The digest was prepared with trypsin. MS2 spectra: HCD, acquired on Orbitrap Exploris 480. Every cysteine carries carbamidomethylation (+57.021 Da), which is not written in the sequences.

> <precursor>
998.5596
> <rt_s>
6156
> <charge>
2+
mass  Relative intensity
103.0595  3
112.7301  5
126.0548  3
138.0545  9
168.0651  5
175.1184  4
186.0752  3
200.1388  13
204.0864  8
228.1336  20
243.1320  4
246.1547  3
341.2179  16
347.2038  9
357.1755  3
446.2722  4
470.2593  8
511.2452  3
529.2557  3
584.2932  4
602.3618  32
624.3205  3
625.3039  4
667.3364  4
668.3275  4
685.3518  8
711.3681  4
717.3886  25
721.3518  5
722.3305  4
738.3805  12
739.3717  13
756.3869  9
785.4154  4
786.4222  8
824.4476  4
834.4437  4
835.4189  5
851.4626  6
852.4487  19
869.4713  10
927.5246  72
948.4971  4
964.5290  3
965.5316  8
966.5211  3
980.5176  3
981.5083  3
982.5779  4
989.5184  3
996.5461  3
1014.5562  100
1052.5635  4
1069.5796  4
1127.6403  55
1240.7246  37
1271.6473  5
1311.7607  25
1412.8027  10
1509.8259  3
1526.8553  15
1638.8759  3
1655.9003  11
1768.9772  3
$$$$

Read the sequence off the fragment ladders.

Precursor at m/z 998.5596 and 2+, hence neutral mass 1995.105 Da.

y ions read from the C-terminal end; the starting point is water plus a proton (19.018):
y1 175.1184: +156.1006 = R
y2 246.1547: +71.0363 = A
y3 347.2038: +101.0491 = T
y4 446.2722: +99.0684 = V
y ion 602.3618: +156.0896 = a gap (could be R, or G + V, in either order)
y ion 717.3886: +115.0268 = maybe D
y ion 927.5246: +210.1360 = a gap (could be L/I + P, in either order)
y ion 1014.5562: +87.0316 = S
y ion 1127.6403: +113.0841 = L/I
y ion 1240.7246: +113.0843 = L/I
y ion 1311.7607: +71.0361 = A
y ion 1412.8027: +101.0420 = T
y ion 1526.8553: +114.0526 = N
y ion 1655.9003: +129.0450 = E
y ion 1768.9772: +113.0769 = L/I
From the end of the y ladder to the whole peptide (MH+): 227.13 = a gap (could be A + R, or L/I + N, or Q + V, in either order)

b-ion ladder, read starting at the N-terminus, from a single proton (1.007):
b2 228.1336: +227.1263 = a gap (could be A + R, or L/I + N, or Q + V, in either order)
b3 341.2179: +113.0843 = L/I
b4 470.2593: +129.0414 = E
b6 685.3518: +215.0925 = a gap (could be N + T, or Q + S, in either order)
b7 756.3869: +71.0351 = A
b8 869.4713: +113.0844 = L/I
b10 1069.5796: +200.1083 = a gap (could be L/I + S, or T + V, in either order)

These steps get as far as [gap 227.1263]LENTALLS[gap 210.1360][gap 115.0268][gap 156.0896]VTAR, leaving the gaps open. L is written for L/I.

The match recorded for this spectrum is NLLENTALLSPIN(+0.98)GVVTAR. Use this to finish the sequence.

Gap 227.1263 -> NL (227.127)
Gap 210.1360 -> PI (210.137)
Gap 115.0268 -> N(+0.98) (115.027)
Gap 156.0896 -> GV (156.090)
Peptide mass: 1995.100 Da (calculated).

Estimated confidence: 99%
Labelled peaks: 175.1184 = y1, 246.1547 = y2, 347.2038 = y3, 446.2722 = y4, 602.3618 = y6, 717.3886 = y7, 927.5246 = y9, 1014.5562 = y10, 1127.6403 = y11, 1240.7246 = y12, 1311.7607 = y13, 1412.8027 = y14, 1526.8553 = y15, 1655.9003 = y16, 1768.9772 = y17, 228.1336 = b2, 341.2179 = b3, 470.2593 = b4, 685.3518 = b6, 756.3869 = b7, 869.4713 = b8, 1069.5796 = b10, 996.5461 = y10-H2O, 1509.8259 = y15-NH3, 1638.8759 = y16-NH3, 667.3364 = b6-H2O, 668.3275 = b6-NH3, 738.3805 = b7-H2O, 851.4626 = b8-H2O, 852.4487 = b8-NH3, 965.5316 = b9-NH3, 1052.5635 = b10-NH3, 200.1388 = a2, 243.1320 = int LE, 357.1755 = int LEN